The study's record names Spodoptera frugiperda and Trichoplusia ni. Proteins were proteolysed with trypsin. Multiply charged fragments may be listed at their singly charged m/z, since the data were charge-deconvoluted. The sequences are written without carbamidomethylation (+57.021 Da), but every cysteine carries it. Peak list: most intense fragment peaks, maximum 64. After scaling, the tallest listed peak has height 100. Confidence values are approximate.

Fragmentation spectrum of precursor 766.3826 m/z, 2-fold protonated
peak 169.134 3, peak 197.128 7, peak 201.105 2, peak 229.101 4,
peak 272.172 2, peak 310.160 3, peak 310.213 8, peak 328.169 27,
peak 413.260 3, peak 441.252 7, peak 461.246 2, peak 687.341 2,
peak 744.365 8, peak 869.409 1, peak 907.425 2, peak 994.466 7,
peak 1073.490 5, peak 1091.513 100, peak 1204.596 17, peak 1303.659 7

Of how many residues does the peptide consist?
14 residues in total.

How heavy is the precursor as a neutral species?
(m/z − 1.00728) × 2 = 1530.751 Da.

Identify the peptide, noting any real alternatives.
MPVLPSYGPEQGTR
Assignment confidence: 99%

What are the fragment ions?
y4: 461.246
y6: 687.341
y7: 744.365
y8: 907.425
y9: 994.466
y10: 1091.513
y11: 1204.596
y12: 1303.659
b2: 229.101
b3: 328.169
b4: 441.252
y10-H2O: 1073.490
b3-H2O: 310.160
a2: 201.105
a4: 413.260
PV-CO internal: 169.134
PV internal: 197.128
PVL internal: 310.213